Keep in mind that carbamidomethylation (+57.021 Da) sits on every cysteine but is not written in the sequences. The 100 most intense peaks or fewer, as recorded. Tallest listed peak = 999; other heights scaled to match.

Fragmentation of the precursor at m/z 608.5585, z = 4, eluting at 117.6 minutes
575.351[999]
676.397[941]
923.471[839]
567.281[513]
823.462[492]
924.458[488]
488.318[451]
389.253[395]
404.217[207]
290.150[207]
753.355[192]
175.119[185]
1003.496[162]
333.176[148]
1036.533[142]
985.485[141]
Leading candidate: AAFYLAQGPYNQALGLWYAGEK [very likely, 90%]
Formula: C116H163N27O31 | Bonds covered: 7 of 21 | Observed mass: 2430.205 Da
Matched peaks: y3 (333.176), y4 (404.217), y5 (567.281), y6 (753.355), y8 (923.471), y9 (1036.533), b3 (290.150), y17-H2O^2 (924.458)
Likely also present: EADIKFDLAFTSVLTR, 3+, precursor 609.33. Ions: y1 (175.119), y3 (389.253), y4 (488.318), y5 (575.351), y6 (676.397), y7 (823.462)

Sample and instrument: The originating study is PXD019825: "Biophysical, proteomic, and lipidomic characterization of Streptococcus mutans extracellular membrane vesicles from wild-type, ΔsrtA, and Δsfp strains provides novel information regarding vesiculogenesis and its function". Sample species: Streptococcus mutans serotype C. Recorded for this sample: material: cytoplasmic membrane; medium: Terleckyj defined medium; genotype: srtA deletion. Protease used: trypsin. Instrument for these spectra: Q Exactive HF.